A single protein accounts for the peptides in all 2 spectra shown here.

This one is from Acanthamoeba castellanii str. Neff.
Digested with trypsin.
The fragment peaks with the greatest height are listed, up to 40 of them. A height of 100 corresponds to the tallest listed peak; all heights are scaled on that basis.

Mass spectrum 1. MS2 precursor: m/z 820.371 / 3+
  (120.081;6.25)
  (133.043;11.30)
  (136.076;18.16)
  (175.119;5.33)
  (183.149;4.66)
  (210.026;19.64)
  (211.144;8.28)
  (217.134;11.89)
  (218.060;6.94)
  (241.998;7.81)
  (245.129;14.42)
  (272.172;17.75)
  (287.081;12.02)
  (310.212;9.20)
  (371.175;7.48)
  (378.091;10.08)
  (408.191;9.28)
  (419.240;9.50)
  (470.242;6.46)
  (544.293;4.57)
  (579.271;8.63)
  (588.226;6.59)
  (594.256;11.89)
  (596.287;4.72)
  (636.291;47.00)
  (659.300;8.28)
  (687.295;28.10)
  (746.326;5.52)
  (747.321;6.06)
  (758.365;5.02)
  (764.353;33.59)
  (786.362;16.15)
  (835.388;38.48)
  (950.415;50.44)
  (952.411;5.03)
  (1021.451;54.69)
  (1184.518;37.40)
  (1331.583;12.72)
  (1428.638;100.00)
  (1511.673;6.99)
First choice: GC(cam)C(cam)PLVVGSTPFYADAQGC(cam)FPR
Estimated confidence: high, 99%
Identified fragments:
  (120.081;6.25) <imm(F)>
  (133.043;11.30) <imm(C(cam))>
  (136.076;18.16) <imm(Y)>
  (175.119;5.33) <y1>
  (183.149;4.66) <int PL-CO>
  (210.026;19.64) <?>
  (211.144;8.28) <int PL>
  (217.134;11.89) <int PF-CO>
  (218.060;6.94) <b2>
  (241.998;7.81) <?>
  (245.129;14.42) <int PF>
  (272.172;17.75) <y2>
  (287.081;12.02) <?>
  (310.212;9.20) <int PLV>
  (371.175;7.48) <int C(cam)PL>
  (378.091;10.08) <b3>
  (408.191;9.28) <int PFY>
  (419.240;9.50) <y3>
  (470.242;6.46) <int C(cam)PLV>
  (544.293;4.57) <?>
  (579.271;8.63) <y4>
  (588.226;6.59) <b5>
  (594.256;11.89) <int PFYAD>
  (596.287;4.72) <?>
  (636.291;47.00) <y5>
  (659.300;8.28) <a6>
  (687.295;28.10) <b6>
  (746.326;5.52) <?>
  (747.321;6.06) <y6-NH3>
  (758.365;5.02) <a7>
  (764.353;33.59) <y6>
  (786.362;16.15) <b7>
  (835.388;38.48) <y7>
  (950.415;50.44) <y8>
  (952.411;5.03) <?>
  (1021.451;54.69) <y9>
  (1184.518;37.40) <y10>
  (1331.583;12.72) <y11>
  (1428.638;100.00) <y12>
  (1511.673;6.99) <y13-H2O>

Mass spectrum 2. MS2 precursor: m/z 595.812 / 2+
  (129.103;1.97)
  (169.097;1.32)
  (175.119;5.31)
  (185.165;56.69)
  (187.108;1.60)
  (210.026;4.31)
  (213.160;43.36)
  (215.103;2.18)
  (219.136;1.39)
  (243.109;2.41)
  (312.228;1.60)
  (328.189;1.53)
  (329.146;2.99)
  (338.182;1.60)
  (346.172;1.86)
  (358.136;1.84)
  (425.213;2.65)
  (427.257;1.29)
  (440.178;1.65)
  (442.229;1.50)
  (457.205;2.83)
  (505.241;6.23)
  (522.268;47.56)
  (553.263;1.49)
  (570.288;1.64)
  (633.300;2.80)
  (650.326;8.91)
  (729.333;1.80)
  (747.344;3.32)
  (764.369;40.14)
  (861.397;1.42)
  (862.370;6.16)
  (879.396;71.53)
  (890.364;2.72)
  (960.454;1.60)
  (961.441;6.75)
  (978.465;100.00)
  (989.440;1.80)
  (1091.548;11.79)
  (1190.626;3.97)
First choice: VLVDNQPSYR
Estimated confidence: high, 99%
Identified fragments:
  (129.103;1.97) <?>
  (169.097;1.32) <?>
  (175.119;5.31) <y1>
  (185.165;56.69) <a2>
  (187.108;1.60) <int VD-CO>
  (210.026;4.31) <?>
  (213.160;43.36) <b2>
  (215.103;2.18) <int VD>
  (219.136;1.39) <?>
  (243.109;2.41) <int NQ>
  (312.228;1.60) <b3>
  (328.189;1.53) <int LVD>
  (329.146;2.99) <int VDN>
  (338.182;1.60) <y2>
  (346.172;1.86) <?>
  (358.136;1.84) <int DNQ>
  (425.213;2.65) <y3>
  (427.257;1.29) <b4>
  (440.178;1.65) <?>
  (442.229;1.50) <int LVDN>
  (457.205;2.83) <int VDNQ>
  (505.241;6.23) <y4-NH3>
  (522.268;47.56) <y4>
  (553.263;1.49) <?>
  (570.288;1.64) <?>
  (633.300;2.80) <y5-NH3>
  (650.326;8.91) <y5>
  (729.333;1.80) <?>
  (747.344;3.32) <y6-NH3>
  (764.369;40.14) <y6>
  (861.397;1.42) <?>
  (862.370;6.16) <y7-NH3>
  (879.396;71.53) <y7>
  (890.364;2.72) <?>
  (960.454;1.60) <y8-H2O>
  (961.441;6.75) <y8-NH3>
  (978.465;100.00) <y8>
  (989.440;1.80) <?>
  (1091.548;11.79) <y9>
  (1190.626;3.97) <?>

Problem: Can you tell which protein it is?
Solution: Uncharacterized protein (ACA1_083920, L8GYL6).

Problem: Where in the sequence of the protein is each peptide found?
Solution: GCCPLVVGSTPFYADAQGCFPR (34-55), VLVDNQPSYR (124-133).

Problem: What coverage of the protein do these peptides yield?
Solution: 17% coverage, from 32 of 185 residues.